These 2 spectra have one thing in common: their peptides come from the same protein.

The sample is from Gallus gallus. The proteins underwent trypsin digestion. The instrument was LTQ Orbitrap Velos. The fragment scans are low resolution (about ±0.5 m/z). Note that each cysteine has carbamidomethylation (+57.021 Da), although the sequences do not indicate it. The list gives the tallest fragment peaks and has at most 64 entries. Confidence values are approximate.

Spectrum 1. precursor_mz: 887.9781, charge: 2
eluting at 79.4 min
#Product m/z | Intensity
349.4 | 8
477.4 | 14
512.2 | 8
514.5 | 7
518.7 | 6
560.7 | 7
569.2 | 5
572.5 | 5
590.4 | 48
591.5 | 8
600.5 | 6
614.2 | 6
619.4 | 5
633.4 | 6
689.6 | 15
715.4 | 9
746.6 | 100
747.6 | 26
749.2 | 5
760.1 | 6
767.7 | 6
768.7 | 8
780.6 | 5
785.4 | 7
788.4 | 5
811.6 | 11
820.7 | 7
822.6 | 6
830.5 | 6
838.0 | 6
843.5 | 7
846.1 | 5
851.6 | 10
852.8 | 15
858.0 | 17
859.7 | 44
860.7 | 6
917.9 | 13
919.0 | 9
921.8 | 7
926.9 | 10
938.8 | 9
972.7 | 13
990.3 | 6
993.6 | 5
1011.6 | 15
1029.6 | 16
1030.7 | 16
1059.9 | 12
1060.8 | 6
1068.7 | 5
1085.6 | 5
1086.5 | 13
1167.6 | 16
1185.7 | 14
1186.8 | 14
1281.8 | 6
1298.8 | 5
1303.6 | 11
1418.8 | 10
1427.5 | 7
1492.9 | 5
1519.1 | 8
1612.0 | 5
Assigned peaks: 349.4 is y3+, 477.4 is y4+, 590.4 is y5+, 689.6 is y6+, 746.6 is y7+, 859.7 is y8+, 972.7 is y9+, 1059.9 is y10+, 1303.6 is y12+, 1418.8 is y13+, 1029.6 is b10+, 1086.5 is b11+, 1185.7 is b12+, 1298.8 is b13+, 572.5 is y5-H2O+, 785.4 is b8-H2O+, 1011.6 is b10-H2O+, 1068.7 is b11-H2O+, 1167.6 is b12-H2O+, 1612.0 is b16-NH3+, 591.5 is y5+ M+1, 747.6 is y7+ M+1, 860.7 is y8+ M+1, 1060.8 is y10+ M+1
Match: GSLVDDESLIGVLQTTK [0.99]

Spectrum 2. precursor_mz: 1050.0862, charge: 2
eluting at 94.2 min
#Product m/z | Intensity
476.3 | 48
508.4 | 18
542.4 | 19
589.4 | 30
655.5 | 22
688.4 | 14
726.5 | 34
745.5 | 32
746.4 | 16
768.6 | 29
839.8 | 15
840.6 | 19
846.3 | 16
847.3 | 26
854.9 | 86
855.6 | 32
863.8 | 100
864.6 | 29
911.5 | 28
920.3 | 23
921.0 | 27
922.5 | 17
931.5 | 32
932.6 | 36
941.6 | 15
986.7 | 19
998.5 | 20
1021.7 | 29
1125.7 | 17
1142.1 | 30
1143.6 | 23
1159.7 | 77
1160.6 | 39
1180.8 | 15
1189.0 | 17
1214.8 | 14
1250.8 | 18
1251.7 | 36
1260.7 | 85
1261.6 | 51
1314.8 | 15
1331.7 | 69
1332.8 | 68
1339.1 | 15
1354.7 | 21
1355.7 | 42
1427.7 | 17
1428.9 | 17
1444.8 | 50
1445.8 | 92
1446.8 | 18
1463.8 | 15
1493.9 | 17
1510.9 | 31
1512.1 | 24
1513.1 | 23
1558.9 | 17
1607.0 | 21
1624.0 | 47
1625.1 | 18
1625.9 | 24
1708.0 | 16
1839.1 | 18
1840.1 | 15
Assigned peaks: 476.3 is y4+, 589.4 is y5+, 688.4 is y6+, 745.5 is y7+, 931.5 is y8+, 1159.7 is y10+, 1260.7 is y11+, 1331.7 is y12+, 1444.8 is y13+, 863.8 is y16++, 920.3 is y17++, 542.4 is b5+, 655.5 is b6+, 768.6 is b7+, 1354.7 is b12+, 1510.9 is b14+, 1624.0 is b15+, 1314.8 is y12-NH3+, 1427.7 is y13-NH3+, 1708.0 is y16-H2O+, 1493.9 is b14-NH3+, 1607.0 is b15-NH3+, 1839.1 is y17+ or b17+, 746.4 is y7+ M+1, 1160.6 is y10+ M+1, 1261.6 is y11+ M+1, 1332.8 is y12+ M+1, 1428.9 is y13-NH3+ M+1, 1512.1 is b14+ M+1, 1625.1 is b15+ M+1
Match: IFIPAILATNNWGVLSQNK [0.99]

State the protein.
Dynein axonemal heavy chain 8 (DNAH8, A0A8V0ZII5).